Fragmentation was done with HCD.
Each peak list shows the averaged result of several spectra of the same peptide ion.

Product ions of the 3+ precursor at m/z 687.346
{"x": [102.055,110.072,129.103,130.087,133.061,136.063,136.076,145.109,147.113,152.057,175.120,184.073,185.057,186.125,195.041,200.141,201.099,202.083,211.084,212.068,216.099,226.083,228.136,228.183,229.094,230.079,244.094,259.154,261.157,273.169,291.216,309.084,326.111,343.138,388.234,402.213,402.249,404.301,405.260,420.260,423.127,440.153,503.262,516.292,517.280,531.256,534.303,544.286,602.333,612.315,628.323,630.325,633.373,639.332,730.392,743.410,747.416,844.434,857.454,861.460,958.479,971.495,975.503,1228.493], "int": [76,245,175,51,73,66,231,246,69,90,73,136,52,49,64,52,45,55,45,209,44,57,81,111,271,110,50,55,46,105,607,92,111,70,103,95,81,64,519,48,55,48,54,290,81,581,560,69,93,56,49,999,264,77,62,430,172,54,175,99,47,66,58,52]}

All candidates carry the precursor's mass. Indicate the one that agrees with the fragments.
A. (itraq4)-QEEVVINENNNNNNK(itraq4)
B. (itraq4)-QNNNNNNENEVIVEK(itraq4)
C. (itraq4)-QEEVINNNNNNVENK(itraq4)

C
Matched b and y ions stand at 9 for A, 3 for B and 14 for C.

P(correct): 0.99
Peak labels:
mz,ion
102.06,immonium E
145.11,whole tag
200.14,int IN-CO
201.10,int NN-CO
216.10,int EN-CO
226.08,int EN-H2O
228.14,int IN
229.09,int NN
244.09,int EN
273.17,b1
291.22,y1
343.14,int NNN
388.23,y2-NH3
402.21,b2
405.26,y2
503.26,a3
516.29,y3-H2O
517.28,y3-NH3
531.26,b3
534.30,y3
602.33,a4
612.32,b4-H2O
630.33,b4
633.37,y4
730.39,y5-NH3
743.41,b5
747.42,y5
844.43,y6-NH3
857.45,b6
861.46,y6
958.48,y7-NH3
971.50,b7
975.50,y7